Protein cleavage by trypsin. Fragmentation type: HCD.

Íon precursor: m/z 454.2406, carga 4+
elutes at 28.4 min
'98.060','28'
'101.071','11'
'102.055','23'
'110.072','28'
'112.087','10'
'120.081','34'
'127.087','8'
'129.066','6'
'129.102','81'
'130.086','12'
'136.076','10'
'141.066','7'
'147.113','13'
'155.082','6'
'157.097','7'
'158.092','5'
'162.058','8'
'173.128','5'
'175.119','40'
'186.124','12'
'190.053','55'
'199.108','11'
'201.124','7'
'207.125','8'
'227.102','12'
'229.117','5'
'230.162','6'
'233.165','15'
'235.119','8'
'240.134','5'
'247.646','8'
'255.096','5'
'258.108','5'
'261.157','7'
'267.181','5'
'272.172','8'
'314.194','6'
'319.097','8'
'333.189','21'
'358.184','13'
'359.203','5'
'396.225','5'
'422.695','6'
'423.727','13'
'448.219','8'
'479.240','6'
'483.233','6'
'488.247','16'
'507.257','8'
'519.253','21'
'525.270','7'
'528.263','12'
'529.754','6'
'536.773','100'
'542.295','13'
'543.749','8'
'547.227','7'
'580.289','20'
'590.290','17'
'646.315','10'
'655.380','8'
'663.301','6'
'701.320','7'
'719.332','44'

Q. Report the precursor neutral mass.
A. 1812.933 Da, the result of (m/z minus 1.00728) times 4.

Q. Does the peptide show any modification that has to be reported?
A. The answer is no.

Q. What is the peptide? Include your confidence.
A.
1) GKVEQLSPEEEEKRR - 99%

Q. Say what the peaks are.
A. 536.77 -> y8^2+, 175.12 -> y1, 102.06 -> immonium E, 580.29 -> y9^2+, 488.25 -> y7^2+, 423.73 -> y6^2+, 358.18 -> y8^3+, 542.30 -> b5, 186.12 -> b2, 528.26 -> y8-NH3^2+, 101.07 -> immonium Q, 199.11 -> b4-NH3^2+, 112.09 -> immonium R-NH3, 655.38 -> b6, 525.27 -> b5-NH3, 479.24 -> y7-H2O^2+, 314.19 -> y2-NH3, 230.16 -> y3^2+, 158.09 -> y1-NH3, 359.20 -> y5^2+, 396.23 -> b4-H2O, 267.18 -> b3-H2O

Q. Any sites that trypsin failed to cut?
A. missed=3; after K2, K13 and R14.

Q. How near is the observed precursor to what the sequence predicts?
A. m/z calculated: 454.2405. Resulting error: +0.2 ppm.

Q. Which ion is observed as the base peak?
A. For m/z 536.773, the assignment is y8^2+: the last 8 residues (PEEEEKRR), charge 2+.